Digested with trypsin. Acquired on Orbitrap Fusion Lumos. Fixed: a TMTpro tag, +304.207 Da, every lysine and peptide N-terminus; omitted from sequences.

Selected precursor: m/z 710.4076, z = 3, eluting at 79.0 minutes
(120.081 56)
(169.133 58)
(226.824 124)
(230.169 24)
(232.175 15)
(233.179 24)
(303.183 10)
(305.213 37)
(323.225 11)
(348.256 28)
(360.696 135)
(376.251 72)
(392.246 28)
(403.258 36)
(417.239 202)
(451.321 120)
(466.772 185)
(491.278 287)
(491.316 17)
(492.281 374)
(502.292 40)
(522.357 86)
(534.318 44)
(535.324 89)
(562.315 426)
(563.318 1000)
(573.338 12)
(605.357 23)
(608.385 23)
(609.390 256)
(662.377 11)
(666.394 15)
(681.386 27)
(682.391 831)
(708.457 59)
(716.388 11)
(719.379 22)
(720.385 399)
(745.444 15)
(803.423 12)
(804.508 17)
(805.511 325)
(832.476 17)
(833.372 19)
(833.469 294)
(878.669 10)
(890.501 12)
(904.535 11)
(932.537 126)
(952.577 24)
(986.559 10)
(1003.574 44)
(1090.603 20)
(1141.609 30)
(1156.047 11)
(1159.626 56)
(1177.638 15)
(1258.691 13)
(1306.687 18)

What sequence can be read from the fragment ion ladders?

The precursor at m/z 710.4076, charge 3+, has a neutral mass of 2128.201 Da.

y series | from C-terminus | start H2O + H+ (19.018):
y1 451.321: +432.303 = K(+304.21)
y2 522.357: +71.036 = A
y3 609.390: +87.033 = S
y4 708.457: +99.067 = V
y5 805.511: +97.054 = P
y6 952.577: +147.066 = F
Last y ion to whole peptide (MH+): 1176.63 = an unassigned stretch

The b ions, taken from the N-terminus, build up from a proton (1.007):
b1 392.246: +391.239 = S with the terminal +304.21
b2 491.316: +99.070 = V
b3 605.357: +114.041 = N
b4 720.385: +115.028 = D
b5 833.469: +113.084 = L/I
b6 932.537: +99.068 = V
b7 1003.574: +71.037 = A
b8 1090.603: +87.029 = S
b9 1177.638: +87.035 = S

This spectrum was matched to SVNDLVASSFPVSAK, which has a computed mass of 2128.203 Da. These steps cannot tell L from I.

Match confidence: confident
Interpreted peaks: b4 720.385, y5 805.511, b5 833.469, y3 609.390, b6 932.537, y1 451.321, y2 522.357, y4 708.457, Imm-F 120.081, b9-H2O 1159.626, b7 1003.574, cleaved tag 305.213, y5²⁺ 403.258, b1 392.246, y6 952.577, b3 605.357, b8 1090.603, b10-H2O 1306.687, b2 491.316, b9 1177.638